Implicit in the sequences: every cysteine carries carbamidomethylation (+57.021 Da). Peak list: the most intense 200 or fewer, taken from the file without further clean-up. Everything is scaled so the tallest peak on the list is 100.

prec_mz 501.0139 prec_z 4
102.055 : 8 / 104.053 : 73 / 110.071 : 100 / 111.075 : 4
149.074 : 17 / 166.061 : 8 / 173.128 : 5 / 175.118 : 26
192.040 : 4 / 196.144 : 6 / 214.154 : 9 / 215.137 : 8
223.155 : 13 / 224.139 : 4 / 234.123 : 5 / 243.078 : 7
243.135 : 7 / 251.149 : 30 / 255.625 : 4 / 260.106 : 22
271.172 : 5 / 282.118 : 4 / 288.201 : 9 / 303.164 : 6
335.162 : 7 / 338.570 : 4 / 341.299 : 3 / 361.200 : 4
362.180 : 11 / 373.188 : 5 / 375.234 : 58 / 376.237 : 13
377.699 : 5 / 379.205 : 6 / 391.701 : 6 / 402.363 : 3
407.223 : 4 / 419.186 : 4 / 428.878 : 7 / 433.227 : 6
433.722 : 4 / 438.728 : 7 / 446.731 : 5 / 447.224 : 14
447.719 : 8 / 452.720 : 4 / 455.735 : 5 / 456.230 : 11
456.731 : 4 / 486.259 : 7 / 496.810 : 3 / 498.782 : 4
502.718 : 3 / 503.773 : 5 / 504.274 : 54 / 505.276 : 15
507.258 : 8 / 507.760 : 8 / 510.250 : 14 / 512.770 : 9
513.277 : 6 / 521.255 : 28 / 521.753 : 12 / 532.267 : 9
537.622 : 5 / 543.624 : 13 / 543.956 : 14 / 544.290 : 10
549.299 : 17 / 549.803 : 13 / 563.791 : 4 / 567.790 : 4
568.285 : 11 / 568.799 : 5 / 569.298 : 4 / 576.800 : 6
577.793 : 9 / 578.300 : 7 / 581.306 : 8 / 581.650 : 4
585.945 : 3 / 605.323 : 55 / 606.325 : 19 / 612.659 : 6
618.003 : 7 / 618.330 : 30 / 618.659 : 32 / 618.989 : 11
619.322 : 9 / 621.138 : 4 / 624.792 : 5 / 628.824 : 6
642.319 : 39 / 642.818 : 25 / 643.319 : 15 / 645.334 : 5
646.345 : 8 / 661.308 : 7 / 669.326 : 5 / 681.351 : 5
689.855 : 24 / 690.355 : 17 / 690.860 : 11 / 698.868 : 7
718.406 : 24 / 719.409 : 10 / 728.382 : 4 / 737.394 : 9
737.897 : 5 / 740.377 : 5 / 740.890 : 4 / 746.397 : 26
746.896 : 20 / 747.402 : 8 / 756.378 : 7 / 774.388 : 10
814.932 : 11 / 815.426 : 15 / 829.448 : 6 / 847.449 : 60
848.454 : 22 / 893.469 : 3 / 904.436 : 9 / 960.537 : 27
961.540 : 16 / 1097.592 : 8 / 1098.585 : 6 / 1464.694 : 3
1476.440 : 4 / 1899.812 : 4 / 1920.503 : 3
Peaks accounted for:
ion	m/z
y1	175.12
y2	288.20
y3	375.23
y4	504.27
y5	605.32
y5^2	303.16
y6	718.41
y7	847.45
y8	960.54
y9	1097.59
y9^2	549.30
y11^2	646.35
y12^2	689.86
y13^2	746.40
y14^2	814.93
y14^3	543.62
y15^3	581.31
b2	260.11
b3	373.19
b4	510.25
b4^2	255.63
b8	904.44
b8^2	452.72
b9^2	521.26
b10^2	577.79
b11^2	642.32
b12^2	698.87
y2-17	271.17
y4-18	486.26
y7-18	829.45
y12-17^2	681.35
y13-18^2	737.39
b2-17	243.08
b10-18^2	568.80
b13-18^2	740.38
IT internal	215.14
IH-28 internal	223.16
IE internal	243.14
IH internal	251.15
SGH internal	282.12
QIH internal	379.21
E immonium	102.06
M immonium	104.05
H immonium	110.07
H immonium iso1	111.08
y3 iso1	376.24
y4 iso1	505.28
b9^2 iso1	521.75
y14^3 iso1	543.96
y14^3 iso2	544.29
y9^2 iso1	549.80
b10-18^2 iso1	569.30
b10^2 iso1	578.30
y5 iso1	606.33
b11^2 iso1	642.82
b11^2 iso2	643.32
y12^2 iso1	690.36
y12^2 iso2	690.86
y6 iso1	719.41
y13-18^2 iso1	737.90
y13^2 iso1	746.90
y13^2 iso2	747.40
y7 iso1	848.45
y8 iso1	961.54
Candidate peptides:
1. MQIHLSGHHIEITESLR, 99%
Formula: C86H141N27O26S | Precursor error: +0.2 ppm | Matched intensity: 71% | Backbone bonds with an ion: 14 of 16 | Measured neutral mass: 2000.026 Da | Stretches of unproven order: M1-Q2, G7-H8

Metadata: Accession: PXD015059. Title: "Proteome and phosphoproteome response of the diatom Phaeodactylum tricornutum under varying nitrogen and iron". Enzyme used for proteolysis: trypsin. MS instrument: LTQ Orbitrap Velos.